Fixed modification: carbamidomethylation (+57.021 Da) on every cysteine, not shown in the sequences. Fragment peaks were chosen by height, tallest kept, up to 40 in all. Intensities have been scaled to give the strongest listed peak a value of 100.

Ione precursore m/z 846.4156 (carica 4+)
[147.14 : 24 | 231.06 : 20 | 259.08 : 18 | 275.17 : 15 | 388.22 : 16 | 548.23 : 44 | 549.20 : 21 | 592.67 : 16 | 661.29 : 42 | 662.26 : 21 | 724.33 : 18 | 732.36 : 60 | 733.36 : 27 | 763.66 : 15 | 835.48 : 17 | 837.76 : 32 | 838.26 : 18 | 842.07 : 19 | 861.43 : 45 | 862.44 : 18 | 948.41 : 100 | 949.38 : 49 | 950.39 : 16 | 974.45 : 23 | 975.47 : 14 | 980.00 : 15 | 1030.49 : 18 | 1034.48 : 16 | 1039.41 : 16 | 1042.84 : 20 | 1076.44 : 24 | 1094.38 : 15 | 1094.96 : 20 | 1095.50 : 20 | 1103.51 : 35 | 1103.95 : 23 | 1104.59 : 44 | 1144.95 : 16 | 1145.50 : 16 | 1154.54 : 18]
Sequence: EEPKEEPM[Oxidation]ESIPLHLSLTETQSEALCLQK
Match confidence: very high, 99%
Share of listed intensity explained: 73%
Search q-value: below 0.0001
Neutral mass: 3381.633 Da
Residues the ladder does not order: P3-I11, P12-T18
Ions assigned: y8 (948.41) | y6 (732.36) | y8 M+1 (949.38) | y7 (861.43) | y4 (548.23) | y5 (661.29) | b19++ (1103.51) | y6 M+1 (733.36) | y1 (147.14) | y9 (1076.44) | y5 M+1 (662.26) | y4 M+1 (549.20) | a2 (231.06) | p-H2O++++ (842.07) | b2 (259.08) | b6-H2O (724.33) | y7 M+1 (862.44) | b20++ (1154.54) | b18-NH3++ or b18-H2O++ (1030.49) | y18++ (1034.48) | b20-NH3++ or b20-H2O++ (1145.50) | b15+++ or b10-H2O++ (592.67) | b18++ (1039.41) | y3 (388.22) | b13++ or b20-H2O+++ (763.66) | b19-H2O++ (1094.38) | y2 (275.17)

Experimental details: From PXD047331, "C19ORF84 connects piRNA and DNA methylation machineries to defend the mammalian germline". The material is from Mus musculus. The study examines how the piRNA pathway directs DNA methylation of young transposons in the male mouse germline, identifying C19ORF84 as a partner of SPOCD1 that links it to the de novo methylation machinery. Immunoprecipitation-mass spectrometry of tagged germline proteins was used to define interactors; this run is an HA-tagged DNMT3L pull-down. The digesting enzyme was trypsin. Acquisition details: instrument Orbitrap Fusion Lumos, fragmentation HCD. MS2 resolution: low (0.5 m/z tolerance).